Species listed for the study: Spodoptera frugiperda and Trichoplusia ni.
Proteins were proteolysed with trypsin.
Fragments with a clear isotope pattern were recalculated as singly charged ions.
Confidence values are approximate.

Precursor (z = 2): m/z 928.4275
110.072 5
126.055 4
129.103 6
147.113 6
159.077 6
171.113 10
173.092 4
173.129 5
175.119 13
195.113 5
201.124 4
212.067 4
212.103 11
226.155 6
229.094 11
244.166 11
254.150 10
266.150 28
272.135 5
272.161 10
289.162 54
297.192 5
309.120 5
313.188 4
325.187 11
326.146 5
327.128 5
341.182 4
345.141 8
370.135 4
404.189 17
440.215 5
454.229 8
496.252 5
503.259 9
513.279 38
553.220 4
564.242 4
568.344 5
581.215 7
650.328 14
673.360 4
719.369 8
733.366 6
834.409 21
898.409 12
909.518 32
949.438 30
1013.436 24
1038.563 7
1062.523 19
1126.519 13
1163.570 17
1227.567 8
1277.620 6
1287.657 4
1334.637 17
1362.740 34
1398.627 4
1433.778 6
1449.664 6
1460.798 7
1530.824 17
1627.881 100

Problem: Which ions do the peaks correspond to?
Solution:
mz,ion
175.12,y(1) +R
289.16,y(2) +N
404.19,y(3) +D
503.26,y(4) +V
650.33,y(5) +F
898.41,y(7) +TM(ox)
1013.44,y(8) +D
1126.52,y(9) +I
1227.57,y(10) +T
1398.63,y(12) +GN
171.11,b(2) +IG
272.16,b(3) +T
272.14,y(2)-17
733.37,y(6)-64
834.41,y(7)-64
949.44,y(8)-64
1062.52,y(9)-64
1163.57,y(10)-64
1277.62,y(11)-64
1334.64,y(12)-64
1449.66,y(13)-64
254.15,b(3)-18
325.19,b(4)-18
440.22,b(5)-18
244.17,a(3)
345.14,internal GTAD

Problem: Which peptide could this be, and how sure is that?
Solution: IGTADGNTIDTM(ox)FVDNR, probability 99%

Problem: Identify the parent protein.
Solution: Phosphatidylserine lipase ABHD16A isoform X1 (LOC118262189, A0A9R0EEU7, Spodoptera frugiperda), residues 237 to 253; the same sequence is also encoded elsewhere (other genes: 1).

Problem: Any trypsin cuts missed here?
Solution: None present.

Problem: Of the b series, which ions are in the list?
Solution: b2 and b3.